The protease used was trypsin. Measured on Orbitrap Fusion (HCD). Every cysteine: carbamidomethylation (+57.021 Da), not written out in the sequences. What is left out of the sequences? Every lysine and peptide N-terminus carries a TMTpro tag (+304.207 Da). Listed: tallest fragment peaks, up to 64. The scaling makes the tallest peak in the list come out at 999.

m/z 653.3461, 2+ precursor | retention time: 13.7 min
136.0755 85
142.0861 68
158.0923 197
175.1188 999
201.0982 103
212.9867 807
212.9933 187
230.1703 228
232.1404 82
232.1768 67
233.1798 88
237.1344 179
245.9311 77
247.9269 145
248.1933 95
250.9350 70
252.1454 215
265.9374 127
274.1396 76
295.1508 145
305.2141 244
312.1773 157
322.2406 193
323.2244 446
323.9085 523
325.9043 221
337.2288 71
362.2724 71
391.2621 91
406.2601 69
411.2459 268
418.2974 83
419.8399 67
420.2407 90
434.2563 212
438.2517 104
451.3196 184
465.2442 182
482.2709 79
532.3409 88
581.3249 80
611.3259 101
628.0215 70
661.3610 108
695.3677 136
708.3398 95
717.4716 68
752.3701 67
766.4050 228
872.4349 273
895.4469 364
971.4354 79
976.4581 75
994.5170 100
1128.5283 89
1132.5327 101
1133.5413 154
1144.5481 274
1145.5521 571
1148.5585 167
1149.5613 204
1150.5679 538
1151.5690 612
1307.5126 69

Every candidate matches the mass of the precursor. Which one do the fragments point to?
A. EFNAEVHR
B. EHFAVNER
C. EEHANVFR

A - EFNAEVHR. Matching b and y ions: 11 for A, 3 for B and 3 for C.

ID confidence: high
Labelled peaks: 175.1188 = y1 | 312.1773 = y2 | 411.2459 = y3 | 611.3259 = y5 | 872.4349 = y7 | 434.2563 = b1 | 581.3249 = b2 | 695.3677 = b3 | 766.4050 = b4 | 895.4469 = b5 | 994.5170 = b6 | 158.0923 = y1-NH3 | 295.1508 = y2-NH3 | 708.3398 = y6-NH3 | 406.2601 = a1 | 305.2141 = cleaved tag